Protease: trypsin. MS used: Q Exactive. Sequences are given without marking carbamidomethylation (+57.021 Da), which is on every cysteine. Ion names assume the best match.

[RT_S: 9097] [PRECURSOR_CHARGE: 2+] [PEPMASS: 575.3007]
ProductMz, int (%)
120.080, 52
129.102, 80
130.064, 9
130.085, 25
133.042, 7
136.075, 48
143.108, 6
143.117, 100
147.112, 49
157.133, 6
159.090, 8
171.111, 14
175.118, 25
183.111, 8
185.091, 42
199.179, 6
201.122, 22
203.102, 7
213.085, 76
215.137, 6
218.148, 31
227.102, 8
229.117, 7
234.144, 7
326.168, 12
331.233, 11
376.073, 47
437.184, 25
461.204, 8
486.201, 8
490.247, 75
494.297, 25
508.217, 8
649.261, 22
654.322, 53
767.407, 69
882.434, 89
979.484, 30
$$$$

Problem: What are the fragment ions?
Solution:
- 147.112: y1 +K
- 218.148: y2 +A
- 331.233: y3 +L
- 494.297: y4 +Y
- 654.322: y5 +C
- 767.407: y6 +L
- 882.434: y7 +D
- 979.484: y8 +P
- 490.247: y8^2
- 171.111: b2 +GL
- 129.102: y1-H2O
- 130.085: y1-NH3
- 201.122: y2-NH3
- 143.117: a2
- 185.091: internal PD-CO
- 213.085: internal PD
- 229.117: internal DL
- 326.168: internal LPD
- 437.184: internal LCY
- 486.201: internal PDLC
- 508.217: internal CYLA
- 649.261: internal PDLCY
- 133.042: imm. C(cam)
- 136.075: imm. Y

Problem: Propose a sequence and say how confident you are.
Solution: GLPDLCYLAK
Conf.: confident

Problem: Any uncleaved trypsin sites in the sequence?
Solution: Zero missed sites.

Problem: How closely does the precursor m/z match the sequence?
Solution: Calculated m/z: 575.3023; error: -2.7 ppm.